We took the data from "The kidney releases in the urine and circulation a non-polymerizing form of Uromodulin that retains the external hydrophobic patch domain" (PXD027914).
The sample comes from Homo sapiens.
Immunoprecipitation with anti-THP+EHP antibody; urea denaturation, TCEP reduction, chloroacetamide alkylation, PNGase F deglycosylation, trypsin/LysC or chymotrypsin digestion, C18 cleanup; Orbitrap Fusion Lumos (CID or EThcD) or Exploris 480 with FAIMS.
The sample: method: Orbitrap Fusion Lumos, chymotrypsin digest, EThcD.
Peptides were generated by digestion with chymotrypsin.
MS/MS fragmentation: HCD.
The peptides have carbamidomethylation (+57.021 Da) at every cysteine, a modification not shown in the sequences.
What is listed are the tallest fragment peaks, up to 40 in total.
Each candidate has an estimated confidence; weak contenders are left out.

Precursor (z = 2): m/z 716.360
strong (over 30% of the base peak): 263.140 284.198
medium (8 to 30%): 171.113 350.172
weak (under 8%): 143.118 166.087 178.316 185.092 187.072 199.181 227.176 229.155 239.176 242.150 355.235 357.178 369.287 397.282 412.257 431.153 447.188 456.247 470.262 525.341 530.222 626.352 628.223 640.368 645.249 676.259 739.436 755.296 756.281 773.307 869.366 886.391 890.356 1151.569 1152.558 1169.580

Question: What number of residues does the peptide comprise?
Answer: Number of residues: 13.

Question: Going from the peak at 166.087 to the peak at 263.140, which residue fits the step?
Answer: Taking the difference yields 97.053, in agreement with proline (P), residue mass 97.053.

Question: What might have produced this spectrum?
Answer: GIILQDVNDNSPF (99%)

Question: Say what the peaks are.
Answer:
  143.118 a2
  166.087 y1
  171.113 b2
  185.092 int(SP)
  199.181 int(II-CO)
  227.176 int(II)
  242.150 int(LQ)
  263.140 y2
  284.198 b3
  350.172 y3
  355.235 int(ILQ)
  357.178 int(LQD)
  369.287 a4
  397.282 b4
  431.153 int(NDNS)
  447.188 y4-NH3
  456.247 int(LQDV)
  470.262 int(ILQD)
  525.341 b5
  640.368 b6
  676.259 y6-NH3
  739.436 b7
  890.356 y8-NH3
  1151.569 b11-H2O
  1152.558 b11-NH3
  1169.580 b11

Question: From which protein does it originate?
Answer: Desmocollin-2 (DSC2, Q02487), residues 564 to 576.

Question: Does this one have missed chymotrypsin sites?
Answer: Missed cleavages: 1; C-terminal to L4.